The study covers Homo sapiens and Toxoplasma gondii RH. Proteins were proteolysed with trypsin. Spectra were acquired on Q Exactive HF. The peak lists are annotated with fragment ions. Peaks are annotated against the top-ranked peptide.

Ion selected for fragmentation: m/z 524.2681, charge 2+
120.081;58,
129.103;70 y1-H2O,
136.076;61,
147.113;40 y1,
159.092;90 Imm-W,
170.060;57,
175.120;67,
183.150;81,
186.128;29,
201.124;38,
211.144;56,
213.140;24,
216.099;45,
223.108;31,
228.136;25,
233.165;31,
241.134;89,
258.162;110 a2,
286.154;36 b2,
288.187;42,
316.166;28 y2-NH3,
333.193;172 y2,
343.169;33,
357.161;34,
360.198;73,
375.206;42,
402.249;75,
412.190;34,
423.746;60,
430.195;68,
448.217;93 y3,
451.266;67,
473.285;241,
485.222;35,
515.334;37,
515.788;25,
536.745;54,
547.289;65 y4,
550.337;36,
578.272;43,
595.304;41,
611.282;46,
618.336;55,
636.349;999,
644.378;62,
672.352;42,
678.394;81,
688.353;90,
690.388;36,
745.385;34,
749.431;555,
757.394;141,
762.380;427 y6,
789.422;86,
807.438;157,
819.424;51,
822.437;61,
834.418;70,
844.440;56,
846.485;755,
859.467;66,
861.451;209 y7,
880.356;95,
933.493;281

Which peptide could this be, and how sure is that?
WVSQVDWK
Estimated confidence: 99%

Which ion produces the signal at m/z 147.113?
Peak at m/z 147.113, assigned y1: the last residue (K), charge 1+.

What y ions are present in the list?
y1, y2, y3, y4, y6 and y7.

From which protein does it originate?
Obg-like ATPase 1 (BN1205_031520, B9PZI4, Toxoplasma gondii), residues 200 to 207.